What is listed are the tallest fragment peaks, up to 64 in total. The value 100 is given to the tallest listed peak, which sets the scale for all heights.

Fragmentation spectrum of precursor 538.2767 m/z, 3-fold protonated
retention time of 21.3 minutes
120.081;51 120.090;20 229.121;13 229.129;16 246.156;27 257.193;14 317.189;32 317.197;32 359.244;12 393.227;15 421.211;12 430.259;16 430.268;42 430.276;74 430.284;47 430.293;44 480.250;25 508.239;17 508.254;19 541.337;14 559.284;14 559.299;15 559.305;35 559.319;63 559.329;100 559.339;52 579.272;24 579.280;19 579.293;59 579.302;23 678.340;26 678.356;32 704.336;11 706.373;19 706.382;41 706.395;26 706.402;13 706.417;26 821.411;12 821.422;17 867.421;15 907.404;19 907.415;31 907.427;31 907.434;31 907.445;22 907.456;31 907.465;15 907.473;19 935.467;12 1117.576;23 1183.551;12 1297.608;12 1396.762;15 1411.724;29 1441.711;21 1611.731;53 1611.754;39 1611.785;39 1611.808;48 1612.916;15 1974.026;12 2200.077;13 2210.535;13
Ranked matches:
1. GEAHLAVNDFELARA (near certain)
Elemental formula: C70H109N21O23 | Monoisotopic mass: 1611.8005 Da | Share of listed intensity explained: 30% | Bonds covered: 9 of 14 | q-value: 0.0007 | Source protein: Peptidyl-prolyl cis-trans isomerase FKBP4 (FKBP4, Q02790) | Position in protein: 360-374 | Residues whose order the peaks leave open: G1-L5, R14-A15
Ions assigned: 430.28 [y4], 559.32 [y5], 579.29 [b6], 120.08 [immonium F], 706.38 [y6], 317.20 [y3], 678.36 [b7], 907.43 [b9], 246.16 [y2], 480.25 [a5], 508.25 [b5], 229.13 [y2-NH3], 393.23 [internal AHLA], 935.47 [y8], 821.41 [y7], 1183.55 [b11]

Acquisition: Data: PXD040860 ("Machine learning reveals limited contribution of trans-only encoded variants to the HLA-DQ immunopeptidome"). The sample originates from Homo sapiens. Recorded for this sample: run type: fraction series; strain: IHW09063; material: HLA-homozygous B lymphoblastoid cells; medium: RPMI with 15% fetal bovine serum and sodium pyruvate; extract: HLA-DQ-bound peptides (SPVL3 antibody affinity eluate); fraction: RP-HPLC fraction 21. Digestion enzyme: none used. Acquisition was done on TripleTOF 5600.